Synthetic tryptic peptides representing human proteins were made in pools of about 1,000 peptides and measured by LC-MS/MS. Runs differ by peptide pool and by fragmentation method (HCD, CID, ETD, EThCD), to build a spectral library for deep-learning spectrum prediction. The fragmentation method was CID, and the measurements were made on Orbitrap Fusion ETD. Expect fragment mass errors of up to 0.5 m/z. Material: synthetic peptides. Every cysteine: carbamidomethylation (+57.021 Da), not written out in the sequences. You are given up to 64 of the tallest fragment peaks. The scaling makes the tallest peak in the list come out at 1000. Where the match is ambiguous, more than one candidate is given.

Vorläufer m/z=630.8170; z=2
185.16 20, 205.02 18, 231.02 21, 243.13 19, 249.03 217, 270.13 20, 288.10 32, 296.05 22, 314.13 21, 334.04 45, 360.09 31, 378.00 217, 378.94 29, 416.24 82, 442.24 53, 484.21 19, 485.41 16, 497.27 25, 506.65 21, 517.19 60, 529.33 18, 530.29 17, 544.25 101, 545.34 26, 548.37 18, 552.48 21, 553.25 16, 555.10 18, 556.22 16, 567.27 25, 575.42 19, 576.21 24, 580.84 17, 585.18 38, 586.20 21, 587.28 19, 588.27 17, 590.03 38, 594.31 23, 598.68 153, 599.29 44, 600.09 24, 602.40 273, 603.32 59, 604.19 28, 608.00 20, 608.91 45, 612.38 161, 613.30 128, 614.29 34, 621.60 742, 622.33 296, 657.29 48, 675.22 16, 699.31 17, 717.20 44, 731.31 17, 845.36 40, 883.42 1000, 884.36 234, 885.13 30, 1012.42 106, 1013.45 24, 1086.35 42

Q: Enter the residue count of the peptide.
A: It has 10 residues.

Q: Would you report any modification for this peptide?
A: Yes. On the peptide: oxidation on M1.

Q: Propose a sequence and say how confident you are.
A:
* M(+15.99)TEPELQQLR, firm

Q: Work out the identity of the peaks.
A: 288.10 [y(2)]; 416.24 [y(3)]; 544.25 [y(4)]; 657.29 [y(5)]; 883.42 [y(7)]; 442.24 [y(7)++]; 1012.42 [y(8)]; 506.65 [y(8)++]; 249.03 [b(2)]; 378.00 [b(3)]; 604.19 [b(5)]; 717.20 [b(6)]; 845.36 [b(7)]; 1086.35 [b(9)]; 231.02 [b(2)-H2O]; 360.09 [b(3)-H2O]; 576.21 [a(5)]; 621.60 [p-H2O++]; 378.94 [b(3) M+1]; 545.34 [y(4) M+1]; 884.36 [y(7) M+1]; 1013.45 [y(8) M+1]

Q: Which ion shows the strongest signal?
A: The peak at m/z 883.42 comes from y(7), that is, the last 7 residues (PELQQLR), charge 1+.

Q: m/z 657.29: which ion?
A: What appears at m/z 657.29 is y(5), namely the last 5 residues (LQQLR), charge 1+.